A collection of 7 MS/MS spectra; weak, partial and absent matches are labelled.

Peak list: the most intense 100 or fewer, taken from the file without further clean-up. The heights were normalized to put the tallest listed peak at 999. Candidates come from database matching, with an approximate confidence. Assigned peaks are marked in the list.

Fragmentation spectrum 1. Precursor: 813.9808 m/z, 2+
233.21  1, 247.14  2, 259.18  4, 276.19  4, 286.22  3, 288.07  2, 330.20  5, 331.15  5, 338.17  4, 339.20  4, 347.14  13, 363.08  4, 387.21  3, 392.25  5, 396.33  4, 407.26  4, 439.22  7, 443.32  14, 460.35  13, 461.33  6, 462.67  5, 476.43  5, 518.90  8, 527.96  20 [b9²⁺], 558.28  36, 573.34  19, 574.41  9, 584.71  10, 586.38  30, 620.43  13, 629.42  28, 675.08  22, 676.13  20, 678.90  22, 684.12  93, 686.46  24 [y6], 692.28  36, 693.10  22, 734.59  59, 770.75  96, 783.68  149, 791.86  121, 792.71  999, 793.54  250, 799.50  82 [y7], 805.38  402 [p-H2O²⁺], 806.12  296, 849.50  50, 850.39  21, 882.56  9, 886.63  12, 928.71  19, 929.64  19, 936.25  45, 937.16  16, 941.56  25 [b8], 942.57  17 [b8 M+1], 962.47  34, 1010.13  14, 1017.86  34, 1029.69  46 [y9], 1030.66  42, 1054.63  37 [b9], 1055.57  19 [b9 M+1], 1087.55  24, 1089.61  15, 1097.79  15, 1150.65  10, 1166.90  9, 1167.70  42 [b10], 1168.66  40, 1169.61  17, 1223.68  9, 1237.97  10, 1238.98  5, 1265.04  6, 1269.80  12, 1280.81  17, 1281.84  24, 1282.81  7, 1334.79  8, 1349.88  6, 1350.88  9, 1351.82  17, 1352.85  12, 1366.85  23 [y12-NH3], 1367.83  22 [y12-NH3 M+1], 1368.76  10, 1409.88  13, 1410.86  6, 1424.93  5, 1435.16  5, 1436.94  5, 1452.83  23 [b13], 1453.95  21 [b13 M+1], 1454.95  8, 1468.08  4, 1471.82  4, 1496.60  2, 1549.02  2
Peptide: (carb)-VTPTRTEIIILATR
Conf.: 0.85

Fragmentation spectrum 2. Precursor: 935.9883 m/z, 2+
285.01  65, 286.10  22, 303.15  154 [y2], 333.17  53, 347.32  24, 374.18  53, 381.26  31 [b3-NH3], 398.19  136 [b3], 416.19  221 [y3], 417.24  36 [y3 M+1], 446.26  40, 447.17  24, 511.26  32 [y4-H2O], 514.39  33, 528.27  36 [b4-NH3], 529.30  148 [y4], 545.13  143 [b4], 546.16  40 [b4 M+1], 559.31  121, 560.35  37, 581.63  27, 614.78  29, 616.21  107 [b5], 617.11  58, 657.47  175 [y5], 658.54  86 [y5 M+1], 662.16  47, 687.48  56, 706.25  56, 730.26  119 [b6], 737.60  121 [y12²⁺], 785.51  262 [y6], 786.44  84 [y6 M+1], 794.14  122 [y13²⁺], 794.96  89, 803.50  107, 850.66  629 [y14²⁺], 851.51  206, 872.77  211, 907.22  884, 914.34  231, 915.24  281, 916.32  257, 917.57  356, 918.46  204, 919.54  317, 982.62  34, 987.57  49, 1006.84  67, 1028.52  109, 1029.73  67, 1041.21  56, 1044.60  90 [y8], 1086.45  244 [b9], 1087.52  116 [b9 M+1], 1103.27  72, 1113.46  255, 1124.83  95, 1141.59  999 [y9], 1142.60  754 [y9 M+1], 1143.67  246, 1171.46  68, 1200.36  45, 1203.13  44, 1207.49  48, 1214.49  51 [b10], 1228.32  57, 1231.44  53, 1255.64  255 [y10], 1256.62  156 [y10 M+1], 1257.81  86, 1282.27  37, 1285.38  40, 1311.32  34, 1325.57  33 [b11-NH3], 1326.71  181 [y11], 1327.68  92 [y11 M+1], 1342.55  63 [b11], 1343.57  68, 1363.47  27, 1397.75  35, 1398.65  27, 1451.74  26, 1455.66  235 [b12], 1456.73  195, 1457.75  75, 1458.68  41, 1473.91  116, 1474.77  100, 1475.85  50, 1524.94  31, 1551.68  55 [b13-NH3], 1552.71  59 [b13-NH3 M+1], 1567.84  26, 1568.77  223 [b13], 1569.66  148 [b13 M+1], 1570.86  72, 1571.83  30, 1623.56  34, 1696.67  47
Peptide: (carb)-QLIM(ox)ANPQMQQLIQR
Conf.: 0.90

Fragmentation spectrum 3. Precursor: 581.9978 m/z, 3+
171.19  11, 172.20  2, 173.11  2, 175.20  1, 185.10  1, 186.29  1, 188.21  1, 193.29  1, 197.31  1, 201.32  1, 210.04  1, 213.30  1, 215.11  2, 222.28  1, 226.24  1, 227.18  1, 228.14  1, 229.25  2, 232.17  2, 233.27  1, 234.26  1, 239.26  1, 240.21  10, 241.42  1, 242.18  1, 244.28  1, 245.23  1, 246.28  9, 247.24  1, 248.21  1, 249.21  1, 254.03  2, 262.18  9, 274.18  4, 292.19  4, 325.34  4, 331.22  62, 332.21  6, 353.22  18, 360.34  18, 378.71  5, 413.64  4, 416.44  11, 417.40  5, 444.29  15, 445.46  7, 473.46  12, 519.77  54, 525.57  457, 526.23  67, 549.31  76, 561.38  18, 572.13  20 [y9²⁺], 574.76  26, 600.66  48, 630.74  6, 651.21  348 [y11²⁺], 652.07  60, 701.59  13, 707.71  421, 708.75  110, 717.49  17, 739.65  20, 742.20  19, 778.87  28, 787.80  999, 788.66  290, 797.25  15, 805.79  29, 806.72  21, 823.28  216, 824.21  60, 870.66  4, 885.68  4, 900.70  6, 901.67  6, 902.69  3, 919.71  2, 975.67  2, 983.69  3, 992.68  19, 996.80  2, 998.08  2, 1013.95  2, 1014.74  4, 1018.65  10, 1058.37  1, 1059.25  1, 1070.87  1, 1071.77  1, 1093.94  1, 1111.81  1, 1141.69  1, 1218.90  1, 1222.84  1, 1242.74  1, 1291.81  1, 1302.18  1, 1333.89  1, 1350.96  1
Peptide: (carb)-MAVVSAVRWLGLRSR
Conf.: 0.25

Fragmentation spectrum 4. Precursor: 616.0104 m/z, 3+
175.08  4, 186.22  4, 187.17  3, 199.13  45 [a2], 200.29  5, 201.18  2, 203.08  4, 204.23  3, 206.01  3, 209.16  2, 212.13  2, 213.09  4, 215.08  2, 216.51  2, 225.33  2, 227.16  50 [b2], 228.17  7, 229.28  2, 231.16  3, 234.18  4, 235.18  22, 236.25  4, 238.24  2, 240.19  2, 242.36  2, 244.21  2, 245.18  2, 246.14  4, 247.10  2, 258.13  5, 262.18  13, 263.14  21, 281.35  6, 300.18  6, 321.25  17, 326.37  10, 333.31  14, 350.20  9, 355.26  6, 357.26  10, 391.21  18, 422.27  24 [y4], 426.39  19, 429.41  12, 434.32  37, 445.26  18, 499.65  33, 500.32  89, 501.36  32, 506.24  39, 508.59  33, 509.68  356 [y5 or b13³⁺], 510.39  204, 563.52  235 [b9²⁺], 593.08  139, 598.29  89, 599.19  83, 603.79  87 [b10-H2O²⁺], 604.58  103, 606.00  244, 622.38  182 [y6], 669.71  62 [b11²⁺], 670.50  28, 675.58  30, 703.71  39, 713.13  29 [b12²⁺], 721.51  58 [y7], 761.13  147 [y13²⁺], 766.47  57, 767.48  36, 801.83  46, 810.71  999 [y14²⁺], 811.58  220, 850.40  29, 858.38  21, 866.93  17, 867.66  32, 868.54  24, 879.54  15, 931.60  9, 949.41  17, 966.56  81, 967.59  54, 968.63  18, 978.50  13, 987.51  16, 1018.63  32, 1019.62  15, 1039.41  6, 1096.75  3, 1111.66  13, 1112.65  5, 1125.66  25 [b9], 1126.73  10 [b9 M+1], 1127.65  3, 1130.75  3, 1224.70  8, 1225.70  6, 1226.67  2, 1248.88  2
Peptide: IIVDELK(cam)QEVISTSSK
Conf.: 0.35
Other possibilities: IIVDE(cam)LKQEVISTSSK 0.25; IIVD(cam)ELKQEVISTSSK 0.10

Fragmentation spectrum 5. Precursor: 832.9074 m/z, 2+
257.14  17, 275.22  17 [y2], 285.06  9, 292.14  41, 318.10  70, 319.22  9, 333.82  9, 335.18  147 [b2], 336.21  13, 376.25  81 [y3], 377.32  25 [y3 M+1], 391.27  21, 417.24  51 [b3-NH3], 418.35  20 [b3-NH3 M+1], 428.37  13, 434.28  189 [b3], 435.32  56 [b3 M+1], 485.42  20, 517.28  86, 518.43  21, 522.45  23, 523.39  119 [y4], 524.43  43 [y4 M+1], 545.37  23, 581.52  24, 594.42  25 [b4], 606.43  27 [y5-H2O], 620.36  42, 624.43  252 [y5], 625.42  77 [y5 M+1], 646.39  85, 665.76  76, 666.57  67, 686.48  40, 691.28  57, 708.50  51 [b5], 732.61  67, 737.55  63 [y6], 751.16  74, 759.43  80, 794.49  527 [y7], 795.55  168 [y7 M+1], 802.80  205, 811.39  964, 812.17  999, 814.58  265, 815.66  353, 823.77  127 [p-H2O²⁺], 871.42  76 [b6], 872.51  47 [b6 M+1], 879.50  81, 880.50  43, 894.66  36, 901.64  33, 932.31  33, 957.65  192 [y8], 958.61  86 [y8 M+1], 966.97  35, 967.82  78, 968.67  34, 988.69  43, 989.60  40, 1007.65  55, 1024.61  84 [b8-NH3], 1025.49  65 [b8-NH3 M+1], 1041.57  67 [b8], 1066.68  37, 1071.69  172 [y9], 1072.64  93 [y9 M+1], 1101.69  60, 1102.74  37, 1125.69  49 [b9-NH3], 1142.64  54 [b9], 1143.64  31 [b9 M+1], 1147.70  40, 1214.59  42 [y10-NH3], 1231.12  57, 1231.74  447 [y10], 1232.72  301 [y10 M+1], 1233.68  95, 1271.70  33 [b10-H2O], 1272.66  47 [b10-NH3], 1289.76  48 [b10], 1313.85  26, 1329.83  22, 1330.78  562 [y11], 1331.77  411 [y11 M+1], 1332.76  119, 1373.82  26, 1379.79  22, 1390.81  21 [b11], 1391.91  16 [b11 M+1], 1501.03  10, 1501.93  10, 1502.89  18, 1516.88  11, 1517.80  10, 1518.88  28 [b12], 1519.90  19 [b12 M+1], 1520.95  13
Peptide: YK(carb)VC(cam)NYGLTFTQK
Conf.: 0.70
Other possibilities: (carb)-YKVC(cam)NYGLTFTQK 0.20

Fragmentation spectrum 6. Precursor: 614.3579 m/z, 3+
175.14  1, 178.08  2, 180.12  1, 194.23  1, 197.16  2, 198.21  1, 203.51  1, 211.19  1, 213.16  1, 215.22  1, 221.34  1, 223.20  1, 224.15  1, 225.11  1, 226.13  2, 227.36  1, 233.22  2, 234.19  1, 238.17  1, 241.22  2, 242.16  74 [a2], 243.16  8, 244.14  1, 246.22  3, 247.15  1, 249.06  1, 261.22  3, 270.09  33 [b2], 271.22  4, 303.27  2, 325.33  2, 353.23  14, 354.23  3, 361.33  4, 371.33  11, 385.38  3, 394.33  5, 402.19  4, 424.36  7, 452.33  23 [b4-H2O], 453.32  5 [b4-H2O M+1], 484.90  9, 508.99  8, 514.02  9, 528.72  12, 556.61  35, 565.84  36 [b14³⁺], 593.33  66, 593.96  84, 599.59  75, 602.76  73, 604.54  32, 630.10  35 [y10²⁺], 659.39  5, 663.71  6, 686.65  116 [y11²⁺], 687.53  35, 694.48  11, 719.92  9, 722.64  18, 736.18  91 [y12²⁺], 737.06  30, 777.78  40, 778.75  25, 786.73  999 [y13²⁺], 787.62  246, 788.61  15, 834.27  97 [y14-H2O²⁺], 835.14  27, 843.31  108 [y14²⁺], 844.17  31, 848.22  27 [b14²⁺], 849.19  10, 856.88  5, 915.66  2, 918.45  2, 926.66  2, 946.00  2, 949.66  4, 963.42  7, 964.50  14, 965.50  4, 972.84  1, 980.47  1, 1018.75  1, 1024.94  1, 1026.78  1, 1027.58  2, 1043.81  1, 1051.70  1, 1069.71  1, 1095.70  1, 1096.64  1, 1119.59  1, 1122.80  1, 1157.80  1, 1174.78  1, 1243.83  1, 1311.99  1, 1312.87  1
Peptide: (cam)-VLTVINQTQKENLRK
Conf.: 0.85

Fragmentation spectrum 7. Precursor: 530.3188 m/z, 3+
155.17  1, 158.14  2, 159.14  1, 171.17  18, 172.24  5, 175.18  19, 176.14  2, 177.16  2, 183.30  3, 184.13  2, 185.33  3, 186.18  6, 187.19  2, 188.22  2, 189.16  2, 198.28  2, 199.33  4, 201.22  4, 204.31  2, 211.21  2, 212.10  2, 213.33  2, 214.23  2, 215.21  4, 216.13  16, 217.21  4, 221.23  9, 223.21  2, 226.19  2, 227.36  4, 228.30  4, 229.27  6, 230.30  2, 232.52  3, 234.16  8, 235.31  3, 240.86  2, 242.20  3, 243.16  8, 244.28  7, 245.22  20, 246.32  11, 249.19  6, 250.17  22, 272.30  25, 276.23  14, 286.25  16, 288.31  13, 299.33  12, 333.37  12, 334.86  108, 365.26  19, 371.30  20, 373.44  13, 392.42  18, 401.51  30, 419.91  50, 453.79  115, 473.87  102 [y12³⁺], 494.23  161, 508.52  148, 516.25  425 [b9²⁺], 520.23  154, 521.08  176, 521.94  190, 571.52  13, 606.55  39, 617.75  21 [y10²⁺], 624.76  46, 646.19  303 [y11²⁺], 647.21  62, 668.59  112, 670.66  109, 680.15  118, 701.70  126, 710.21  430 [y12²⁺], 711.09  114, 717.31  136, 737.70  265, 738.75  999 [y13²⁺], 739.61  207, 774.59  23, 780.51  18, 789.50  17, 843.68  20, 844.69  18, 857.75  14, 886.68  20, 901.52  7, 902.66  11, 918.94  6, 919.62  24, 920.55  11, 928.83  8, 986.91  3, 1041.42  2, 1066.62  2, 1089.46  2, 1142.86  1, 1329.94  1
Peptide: IGQGYLIK(carb)DGKLIK
Conf.: 0.55
Other possibilities: IGQGYLIKDGK(carb)LIK 0.30

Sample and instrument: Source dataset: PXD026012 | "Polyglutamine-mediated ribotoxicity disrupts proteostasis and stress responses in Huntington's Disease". The study's record names Homo sapiens and Mus musculus. Polysome or detergent-resistant aggregate proteins precipitated with methanol-chloroform, reduced, alkylated and trypsin digested in urea. Peptides were separated by nanoLC on a C18 EASY-Spray column and analysed by data-dependent MS/MS on a Q Exactive Plus or Orbitrap Elite. Digestion was done with trypsin. Low-resolution MS/MS; allow 0.5 m/z on fragment masses.